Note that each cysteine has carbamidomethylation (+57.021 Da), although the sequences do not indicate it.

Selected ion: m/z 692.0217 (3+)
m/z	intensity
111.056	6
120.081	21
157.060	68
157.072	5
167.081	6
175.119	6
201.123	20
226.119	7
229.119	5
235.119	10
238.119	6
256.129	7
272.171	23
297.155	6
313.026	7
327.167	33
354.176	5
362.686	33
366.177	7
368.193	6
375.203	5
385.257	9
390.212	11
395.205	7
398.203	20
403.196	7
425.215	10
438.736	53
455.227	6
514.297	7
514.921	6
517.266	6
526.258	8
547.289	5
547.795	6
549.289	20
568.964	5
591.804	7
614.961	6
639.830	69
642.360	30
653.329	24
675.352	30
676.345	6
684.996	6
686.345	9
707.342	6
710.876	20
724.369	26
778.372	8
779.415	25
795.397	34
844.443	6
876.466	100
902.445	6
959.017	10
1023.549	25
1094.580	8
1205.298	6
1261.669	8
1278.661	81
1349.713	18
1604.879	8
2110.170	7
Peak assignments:
mz,ion
120.081,F immonium
175.119,y(1)+
226.119,int(PQ)
235.119,int(PH)
238.119,int(TGP-H2O)
256.129,int(TGP)
272.171,y(2)+
297.155,int(PQA)
327.167,int(AAPS)
354.176,int(GPQA)
368.193,int(PQAA)
385.257,y(3)+
390.212,y(6)++
403.196,int(PSAF)
438.736,y(7)++
514.297,y(4)+
526.258,b(5)+
547.795,y(9)++
639.830,y(11)++
642.360,y(5)+
675.352,y(12)++
686.345,prec-NH3+++
707.342,b(7)-H2O+
710.876,y(13)++
778.372,b(8)-H2O+
779.415,y(6)+
876.466,y(7)+
902.445,y(17)++
959.017,y(18)++
1023.549,y(8)+
1094.580,y(9)+
1278.661,y(11)+
1349.713,y(12)+
Peptide matches:
#1 (+42.01)-DITGPQAAPSAFPHQELPR 90%
Calculated monoisotopic mass: 2073.0280 Da; Intensity explained: 63%; Bonds covered: 15 of 18; Protein's organism: Homo sapiens

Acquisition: The sample was taken from Homo sapiens. The protein sample was treated with trypsin for digestion. The experiment used HCD for fragmentation.